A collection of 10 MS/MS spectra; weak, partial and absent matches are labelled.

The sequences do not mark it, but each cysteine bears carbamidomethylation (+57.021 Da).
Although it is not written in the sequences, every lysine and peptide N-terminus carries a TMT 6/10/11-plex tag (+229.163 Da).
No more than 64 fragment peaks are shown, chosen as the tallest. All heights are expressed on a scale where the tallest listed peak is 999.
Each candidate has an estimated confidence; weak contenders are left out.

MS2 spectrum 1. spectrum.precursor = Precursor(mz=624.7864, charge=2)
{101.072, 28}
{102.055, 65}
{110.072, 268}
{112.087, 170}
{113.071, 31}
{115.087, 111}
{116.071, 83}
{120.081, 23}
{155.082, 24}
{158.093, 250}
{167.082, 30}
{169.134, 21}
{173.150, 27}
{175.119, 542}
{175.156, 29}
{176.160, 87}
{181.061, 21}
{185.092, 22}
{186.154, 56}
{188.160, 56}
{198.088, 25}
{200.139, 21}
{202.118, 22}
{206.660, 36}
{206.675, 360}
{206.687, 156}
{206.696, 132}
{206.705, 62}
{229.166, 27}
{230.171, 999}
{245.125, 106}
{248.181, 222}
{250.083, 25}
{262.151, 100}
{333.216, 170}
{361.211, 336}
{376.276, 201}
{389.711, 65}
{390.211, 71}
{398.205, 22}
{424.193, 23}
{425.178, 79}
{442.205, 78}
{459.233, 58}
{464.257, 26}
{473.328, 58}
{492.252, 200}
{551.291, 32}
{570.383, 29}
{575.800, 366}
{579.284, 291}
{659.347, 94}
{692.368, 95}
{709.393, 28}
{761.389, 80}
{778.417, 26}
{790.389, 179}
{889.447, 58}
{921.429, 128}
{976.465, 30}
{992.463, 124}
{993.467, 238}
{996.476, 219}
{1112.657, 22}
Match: MMSLS[+79.9663]QSR
Reliability: firm, 99%
Precursor error: -1.9 ppm
Share of listed intensity explained: 55%
Protein's organism: Homo sapiens
Peak assignments: intact tag = 230.171, y1 = 175.119, p-H3PO4++ = 575.800, b1 = 361.211, b3 = 579.284, y1-NH3 = 158.093, b2 = 492.252, y7-H3PO4 = 790.389, immonium R-NH3 = 112.087, a1 = 333.216, y2-NH3 = 245.125, y2 = 262.151, b4 = 692.368, y6-H3PO4 = 659.347, b5-H3PO4 = 761.389, y3 = 390.211, y4-H3PO4 = 459.233, b6-H3PO4 = 889.447, a3 = 551.291, immonium Q = 101.072, a2 = 464.257

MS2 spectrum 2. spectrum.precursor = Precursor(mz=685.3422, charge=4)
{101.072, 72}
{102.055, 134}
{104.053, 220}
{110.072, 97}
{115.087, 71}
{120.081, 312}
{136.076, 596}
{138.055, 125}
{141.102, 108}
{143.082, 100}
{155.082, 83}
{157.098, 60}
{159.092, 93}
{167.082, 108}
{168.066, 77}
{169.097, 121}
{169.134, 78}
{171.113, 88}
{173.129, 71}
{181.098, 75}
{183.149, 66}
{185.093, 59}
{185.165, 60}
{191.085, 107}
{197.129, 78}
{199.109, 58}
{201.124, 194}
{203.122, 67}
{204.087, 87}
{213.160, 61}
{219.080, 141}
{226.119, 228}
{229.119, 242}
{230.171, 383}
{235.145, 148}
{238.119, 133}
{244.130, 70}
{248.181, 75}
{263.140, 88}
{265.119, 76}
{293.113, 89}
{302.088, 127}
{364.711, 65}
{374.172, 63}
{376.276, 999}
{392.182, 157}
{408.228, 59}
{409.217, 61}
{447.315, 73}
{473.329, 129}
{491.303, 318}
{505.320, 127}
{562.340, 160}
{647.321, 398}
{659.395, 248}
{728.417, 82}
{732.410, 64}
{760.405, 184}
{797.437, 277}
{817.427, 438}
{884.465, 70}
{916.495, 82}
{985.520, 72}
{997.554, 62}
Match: no confident match

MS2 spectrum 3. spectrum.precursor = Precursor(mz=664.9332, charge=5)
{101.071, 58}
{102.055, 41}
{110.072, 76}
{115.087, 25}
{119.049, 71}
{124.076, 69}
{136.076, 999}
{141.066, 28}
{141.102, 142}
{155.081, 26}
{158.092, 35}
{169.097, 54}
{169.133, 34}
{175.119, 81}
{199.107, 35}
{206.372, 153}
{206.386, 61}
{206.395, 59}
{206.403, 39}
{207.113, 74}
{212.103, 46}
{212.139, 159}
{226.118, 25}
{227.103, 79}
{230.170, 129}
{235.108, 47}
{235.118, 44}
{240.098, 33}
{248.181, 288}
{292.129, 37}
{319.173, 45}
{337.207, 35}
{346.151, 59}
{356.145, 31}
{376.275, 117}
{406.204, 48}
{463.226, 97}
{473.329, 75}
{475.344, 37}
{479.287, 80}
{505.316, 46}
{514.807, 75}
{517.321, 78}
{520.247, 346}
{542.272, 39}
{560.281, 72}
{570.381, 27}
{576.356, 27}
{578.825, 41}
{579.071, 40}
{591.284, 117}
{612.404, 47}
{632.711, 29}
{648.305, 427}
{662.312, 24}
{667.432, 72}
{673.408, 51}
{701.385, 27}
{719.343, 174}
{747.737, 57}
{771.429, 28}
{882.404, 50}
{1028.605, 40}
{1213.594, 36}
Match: none found

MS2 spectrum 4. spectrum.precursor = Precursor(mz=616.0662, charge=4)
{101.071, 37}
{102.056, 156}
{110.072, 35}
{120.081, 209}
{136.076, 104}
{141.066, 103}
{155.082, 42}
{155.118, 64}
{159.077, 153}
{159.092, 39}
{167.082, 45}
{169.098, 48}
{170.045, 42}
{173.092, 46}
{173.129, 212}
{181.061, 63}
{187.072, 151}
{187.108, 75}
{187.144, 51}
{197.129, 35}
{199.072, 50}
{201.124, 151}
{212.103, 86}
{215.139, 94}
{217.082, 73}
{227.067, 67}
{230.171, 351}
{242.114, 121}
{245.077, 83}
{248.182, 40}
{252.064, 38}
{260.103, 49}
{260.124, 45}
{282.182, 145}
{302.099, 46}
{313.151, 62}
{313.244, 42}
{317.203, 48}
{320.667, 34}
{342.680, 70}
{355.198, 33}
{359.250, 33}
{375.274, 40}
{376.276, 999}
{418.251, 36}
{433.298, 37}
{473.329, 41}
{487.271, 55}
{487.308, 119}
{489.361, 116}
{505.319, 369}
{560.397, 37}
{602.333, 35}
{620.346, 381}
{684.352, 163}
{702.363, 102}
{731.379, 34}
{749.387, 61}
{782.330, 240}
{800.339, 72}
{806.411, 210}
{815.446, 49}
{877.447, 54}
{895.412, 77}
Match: STS[+79.9663]QSIVSLLTGTAGEDEK
Reliability: good, 90%
Not ruled out: ST[+79.9663]SQSIVSLLTGTAGEDEK [speculative, 5%]
Too few site-determining ions to place the modification firmly.
Precursor error: -1.8 ppm
Share of listed intensity explained: 75%
Protein's organism: Homo sapiens
Peak assignments for the leading candidate: y1 = 376.276, y3 = 620.346, y2 = 505.319, intact tag = 230.171, b5-H2O = 782.330, internal-SI-CO = 173.129, y5 = 806.411, immonium E = 102.056, internal-TG = 159.077, internal-GE = 187.072, internal-SI = 201.124, internal-TGT-H2O = 242.114, y2-H2O = 487.308, internal-TG-H2O = 141.066, b5-H3PO4 = 702.363, internal-LT = 215.139, internal-ED = 245.077, b6-H2O = 895.412, internal-VS = 187.108, internal-ED-CO = 217.082, b5 = 800.339, internal-ED-H2O = 227.067, y4 = 749.387, b3-H3PO4 = 487.271, y6 = 877.447, internal-LT-CO = 187.144, b6-H3PO4 = 815.446, internal-VS-H2O = 169.098, b1 = 317.203, internal-TA = 173.092, internal-GED = 302.099, internal-TGT = 260.124, internal-TA-H2O = 155.082, immonium Q = 101.071, b2 = 418.251, y3-H2O = 602.333, internal-LT-H2O = 197.129, y4-H2O = 731.379, y1-NH3 = 359.250

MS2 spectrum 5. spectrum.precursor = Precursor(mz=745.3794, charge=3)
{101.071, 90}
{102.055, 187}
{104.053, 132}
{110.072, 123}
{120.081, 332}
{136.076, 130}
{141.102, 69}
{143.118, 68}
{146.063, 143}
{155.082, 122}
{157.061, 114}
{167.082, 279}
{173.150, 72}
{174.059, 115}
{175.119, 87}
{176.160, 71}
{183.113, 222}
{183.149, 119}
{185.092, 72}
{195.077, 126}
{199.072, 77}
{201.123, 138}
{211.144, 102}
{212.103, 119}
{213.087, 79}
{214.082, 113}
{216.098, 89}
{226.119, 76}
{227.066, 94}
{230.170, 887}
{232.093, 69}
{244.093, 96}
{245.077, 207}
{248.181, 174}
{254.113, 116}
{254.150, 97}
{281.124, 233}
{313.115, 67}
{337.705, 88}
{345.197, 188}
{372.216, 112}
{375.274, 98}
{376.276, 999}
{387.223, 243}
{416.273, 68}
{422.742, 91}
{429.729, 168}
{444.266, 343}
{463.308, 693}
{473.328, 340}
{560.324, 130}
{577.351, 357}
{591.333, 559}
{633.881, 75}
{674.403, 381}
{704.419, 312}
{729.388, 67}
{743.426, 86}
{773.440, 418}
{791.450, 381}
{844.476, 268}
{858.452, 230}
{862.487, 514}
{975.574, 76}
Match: unassigned

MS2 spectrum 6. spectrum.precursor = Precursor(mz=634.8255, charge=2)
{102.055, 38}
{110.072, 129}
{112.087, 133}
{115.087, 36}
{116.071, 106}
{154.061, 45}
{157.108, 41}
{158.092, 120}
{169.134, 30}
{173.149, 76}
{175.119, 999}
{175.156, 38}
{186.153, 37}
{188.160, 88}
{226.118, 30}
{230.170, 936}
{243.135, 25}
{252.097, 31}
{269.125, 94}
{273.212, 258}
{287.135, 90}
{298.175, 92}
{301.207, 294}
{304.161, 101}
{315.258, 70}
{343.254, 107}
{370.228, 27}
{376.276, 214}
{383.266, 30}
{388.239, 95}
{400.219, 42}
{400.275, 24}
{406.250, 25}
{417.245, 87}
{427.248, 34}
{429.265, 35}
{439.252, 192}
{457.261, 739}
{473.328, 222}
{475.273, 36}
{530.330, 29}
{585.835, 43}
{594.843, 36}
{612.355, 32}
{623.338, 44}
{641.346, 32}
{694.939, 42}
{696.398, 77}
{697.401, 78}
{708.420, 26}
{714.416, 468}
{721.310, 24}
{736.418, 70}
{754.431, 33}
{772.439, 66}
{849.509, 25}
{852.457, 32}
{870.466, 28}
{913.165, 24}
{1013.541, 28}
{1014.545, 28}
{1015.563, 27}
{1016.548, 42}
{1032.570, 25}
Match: ASS[+79.9663]PSLIER
Reliability: firm, 98%
Precursor error: -0.9 ppm
Share of listed intensity explained: 67%
Protein's organism: Homo sapiens
Peak assignments: y1 = 175.119, intact tag = 230.170, b3-H3PO4 = 457.261, y6 = 714.416, b1 = 301.207, a1 = 273.212, immonium R-NH3 = 112.087, y1-NH3 = 158.092, y2 = 304.161, b2 = 388.239, internal-PSL = 298.175, y2-NH3 = 287.135, y3 = 417.245, y6-H2O = 696.398, p-H3PO4++ = 585.835, y3-NH3 = 400.219, y1-H2O = 157.108, immonium E = 102.055, b6-H3PO4 = 754.431, b5-H3PO4 = 641.346, y4 = 530.330, y8-H3PO4 = 870.466, b2-H2O = 370.228, internal-IE = 243.135, b5-H2O = 721.310

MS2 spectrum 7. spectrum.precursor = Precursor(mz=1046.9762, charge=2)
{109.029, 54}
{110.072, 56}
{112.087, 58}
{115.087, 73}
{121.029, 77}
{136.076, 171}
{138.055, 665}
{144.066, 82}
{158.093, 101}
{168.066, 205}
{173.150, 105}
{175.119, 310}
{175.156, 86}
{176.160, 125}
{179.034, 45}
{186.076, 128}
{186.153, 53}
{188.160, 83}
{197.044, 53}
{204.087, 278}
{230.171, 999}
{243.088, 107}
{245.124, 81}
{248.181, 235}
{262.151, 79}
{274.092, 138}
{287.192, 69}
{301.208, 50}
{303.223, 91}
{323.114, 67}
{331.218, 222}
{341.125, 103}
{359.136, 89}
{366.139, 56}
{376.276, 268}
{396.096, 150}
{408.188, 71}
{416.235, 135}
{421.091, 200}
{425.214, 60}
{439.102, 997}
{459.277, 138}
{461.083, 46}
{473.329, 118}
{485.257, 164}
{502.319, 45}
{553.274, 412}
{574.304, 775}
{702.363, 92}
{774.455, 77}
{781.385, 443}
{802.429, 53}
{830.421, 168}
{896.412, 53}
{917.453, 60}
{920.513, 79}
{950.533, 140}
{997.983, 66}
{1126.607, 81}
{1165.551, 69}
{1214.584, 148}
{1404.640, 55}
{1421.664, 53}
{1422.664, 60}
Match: TQDQQSLS[+79.9663]DVEGAYSR
Reliability: good, 90%
Not ruled out: TQDQQS[+79.9663]LSDVEGAYSR [speculative, 10%]
Too few site-determining ions to place the modification firmly.
Precursor error: +3.1 ppm
Share of listed intensity explained: 46%
Protein's organism: Homo sapiens
Peak assignments for the leading candidate: intact tag = 230.171, b3 = 574.304, y7 = 781.385, y5 = 553.274, y1 = 175.119, b1 = 331.218, immonium Y = 136.076, b5 = 830.421, b9-H3PO4 = 1214.584, b2 = 459.277, y1-NH3 = 158.093, b4 = 702.363, a1 = 303.223, y2-NH3 = 245.124, y2 = 262.151, y3-NH3 = 408.188, y11-H3PO4 = 1165.551, p-H3PO4++ = 997.983, b6 = 917.453, y13-H3PO4 13C = 1422.664, y3 = 425.214, immonium R-NH3 = 112.087, y8 = 896.412, y13-H3PO4 = 1421.664, a5 = 802.429

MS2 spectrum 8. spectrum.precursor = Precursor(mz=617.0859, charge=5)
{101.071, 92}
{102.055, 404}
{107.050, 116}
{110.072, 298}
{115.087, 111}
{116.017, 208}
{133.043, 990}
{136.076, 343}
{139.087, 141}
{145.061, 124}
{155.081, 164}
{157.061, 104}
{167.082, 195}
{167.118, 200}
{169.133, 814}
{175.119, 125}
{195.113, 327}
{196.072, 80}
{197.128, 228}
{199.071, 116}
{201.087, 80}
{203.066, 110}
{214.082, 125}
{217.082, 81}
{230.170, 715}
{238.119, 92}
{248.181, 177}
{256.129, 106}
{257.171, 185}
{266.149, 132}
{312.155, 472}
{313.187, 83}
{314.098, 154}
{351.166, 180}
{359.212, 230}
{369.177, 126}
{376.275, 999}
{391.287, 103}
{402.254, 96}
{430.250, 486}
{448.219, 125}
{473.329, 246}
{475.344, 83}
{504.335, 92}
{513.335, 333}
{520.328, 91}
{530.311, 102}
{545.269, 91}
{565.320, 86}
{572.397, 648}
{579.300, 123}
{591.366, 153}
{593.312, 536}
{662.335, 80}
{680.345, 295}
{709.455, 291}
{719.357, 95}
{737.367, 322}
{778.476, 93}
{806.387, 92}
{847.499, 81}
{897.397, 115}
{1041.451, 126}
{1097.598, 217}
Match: no peptide assigned

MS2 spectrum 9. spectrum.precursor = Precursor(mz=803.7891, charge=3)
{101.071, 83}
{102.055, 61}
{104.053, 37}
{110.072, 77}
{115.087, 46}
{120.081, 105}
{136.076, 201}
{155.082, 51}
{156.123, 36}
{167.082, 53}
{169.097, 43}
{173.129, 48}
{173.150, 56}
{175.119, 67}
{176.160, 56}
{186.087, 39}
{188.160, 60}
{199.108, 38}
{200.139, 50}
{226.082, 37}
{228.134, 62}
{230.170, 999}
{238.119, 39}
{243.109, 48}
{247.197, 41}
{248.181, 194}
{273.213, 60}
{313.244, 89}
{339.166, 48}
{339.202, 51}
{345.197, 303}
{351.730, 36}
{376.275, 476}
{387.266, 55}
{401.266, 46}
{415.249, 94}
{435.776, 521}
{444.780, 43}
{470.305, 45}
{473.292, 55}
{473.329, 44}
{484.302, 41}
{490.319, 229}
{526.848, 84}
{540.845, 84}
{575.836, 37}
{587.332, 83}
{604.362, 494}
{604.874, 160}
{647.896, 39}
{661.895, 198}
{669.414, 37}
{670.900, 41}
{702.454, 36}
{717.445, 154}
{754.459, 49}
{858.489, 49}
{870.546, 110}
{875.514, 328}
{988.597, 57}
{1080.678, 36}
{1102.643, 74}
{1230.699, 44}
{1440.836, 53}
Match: DKVS[+79.9663]PLQNLASINNK via the M+1 peak
Reliability: firm, 99%
Share of listed intensity explained: 70%
Protein's organism: Homo sapiens
Peak assignments: intact tag = 230.170, b4-H3PO4++ = 435.776, y3 = 604.362, y1 = 376.275, y6 = 875.514, b1 = 345.197, y2 = 490.319, b8-H3PO4++ = 661.895, b7-H3PO4++ = 604.874, y4 = 717.445, b4-H3PO4 = 870.546, b6-H3PO4++ = 540.845, immonium Q = 101.071, y3-NH3 = 587.332, y8 = 1102.643, internal-NL = 228.134, y7 = 988.597, y2-NH3 = 473.292, y11 = 1440.836, internal-PLQ = 339.202, internal-NL-CO = 200.139, y6-NH3 = 858.489, internal-QN = 243.109, b3++ = 401.266, y9 = 1230.699, b5-H3PO4++ = 484.302, b2++ = 351.730, b2 = 702.454, b6-H3PO4 = 1080.678

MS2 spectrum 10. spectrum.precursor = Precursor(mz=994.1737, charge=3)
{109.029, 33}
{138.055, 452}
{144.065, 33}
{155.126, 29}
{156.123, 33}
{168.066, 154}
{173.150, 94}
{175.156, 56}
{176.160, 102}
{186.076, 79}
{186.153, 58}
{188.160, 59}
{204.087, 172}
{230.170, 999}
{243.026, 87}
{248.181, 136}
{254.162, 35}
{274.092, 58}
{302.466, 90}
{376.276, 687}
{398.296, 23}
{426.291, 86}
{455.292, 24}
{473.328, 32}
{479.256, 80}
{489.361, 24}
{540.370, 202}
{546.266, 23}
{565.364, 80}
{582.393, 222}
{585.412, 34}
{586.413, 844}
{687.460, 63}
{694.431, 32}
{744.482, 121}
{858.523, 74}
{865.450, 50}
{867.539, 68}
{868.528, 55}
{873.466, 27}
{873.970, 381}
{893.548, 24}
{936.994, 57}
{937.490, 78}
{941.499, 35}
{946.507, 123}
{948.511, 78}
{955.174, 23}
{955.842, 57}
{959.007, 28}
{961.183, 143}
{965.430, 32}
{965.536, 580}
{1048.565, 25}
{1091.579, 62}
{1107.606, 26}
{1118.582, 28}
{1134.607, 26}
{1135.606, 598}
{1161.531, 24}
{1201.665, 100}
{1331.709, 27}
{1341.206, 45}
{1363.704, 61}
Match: not identified

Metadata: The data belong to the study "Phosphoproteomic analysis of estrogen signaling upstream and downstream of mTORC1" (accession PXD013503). This sample is of Homo sapiens origin. Spectra were acquired on Q Exactive.